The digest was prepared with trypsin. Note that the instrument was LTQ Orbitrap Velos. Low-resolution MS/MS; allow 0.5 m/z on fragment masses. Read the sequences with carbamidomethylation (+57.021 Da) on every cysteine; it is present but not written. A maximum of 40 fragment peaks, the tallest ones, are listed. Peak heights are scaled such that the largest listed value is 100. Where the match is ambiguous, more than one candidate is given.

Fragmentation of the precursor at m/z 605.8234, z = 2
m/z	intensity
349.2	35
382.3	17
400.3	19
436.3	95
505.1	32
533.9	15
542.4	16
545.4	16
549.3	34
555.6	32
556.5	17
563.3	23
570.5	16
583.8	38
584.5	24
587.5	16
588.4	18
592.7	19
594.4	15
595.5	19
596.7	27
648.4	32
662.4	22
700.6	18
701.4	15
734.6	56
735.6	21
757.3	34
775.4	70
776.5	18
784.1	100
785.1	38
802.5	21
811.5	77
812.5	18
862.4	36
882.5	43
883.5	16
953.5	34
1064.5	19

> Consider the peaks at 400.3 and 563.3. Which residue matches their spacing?
The interval measures 163.0 and matches tyrosine (Y), residue mass 163.1.

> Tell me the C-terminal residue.
The residue is lysine (K).

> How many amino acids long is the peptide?
12 residues in total.

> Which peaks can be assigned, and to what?
349.2: y_3 +MAK
436.3: y_4 +S
549.3: y_5 +I
648.4: y_6 +V
811.5: y_7 +Y
882.5: y_8 +A
953.5: y_9 +A
533.9: y_10++ +I
400.3: b_5
563.3: b_6 +Y
662.4: b_7 +V
775.4: b_8 +I
862.4: b_9 +S
1064.5: b_11 +MA
382.3: b_5-H2O
596.7: precursor-H2O++
776.5: b_8 M+1
812.5: y_7 M+1
883.5: y_8 M+1

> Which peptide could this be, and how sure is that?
{"GSIAAYVISMAK": "almost certain"}

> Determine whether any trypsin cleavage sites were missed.
No, none.